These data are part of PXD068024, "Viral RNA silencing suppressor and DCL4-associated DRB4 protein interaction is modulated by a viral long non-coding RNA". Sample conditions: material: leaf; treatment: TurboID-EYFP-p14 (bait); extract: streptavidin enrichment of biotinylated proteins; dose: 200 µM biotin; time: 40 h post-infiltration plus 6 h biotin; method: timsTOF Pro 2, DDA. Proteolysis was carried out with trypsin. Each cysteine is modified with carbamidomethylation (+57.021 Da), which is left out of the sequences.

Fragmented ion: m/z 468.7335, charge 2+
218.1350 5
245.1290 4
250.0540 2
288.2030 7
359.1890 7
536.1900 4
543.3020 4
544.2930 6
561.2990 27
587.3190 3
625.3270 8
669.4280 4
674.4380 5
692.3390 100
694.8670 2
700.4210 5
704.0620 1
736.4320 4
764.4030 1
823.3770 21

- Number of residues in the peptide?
  It contains 8 residues.

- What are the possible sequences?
  IMMGTDIR
Assignment confidence: near certain, 99%

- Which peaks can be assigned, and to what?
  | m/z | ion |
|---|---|
| 245.1290 | b2 |
| 288.2030 | y2 |
| 561.2990 | y5 |
| 692.3390 | y6 |
| 823.3770 | y7 |

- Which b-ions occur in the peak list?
  b2.

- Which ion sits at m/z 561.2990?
  m/z 561.2990 is y5: the last 5 residues (GTDIR), charge 1+.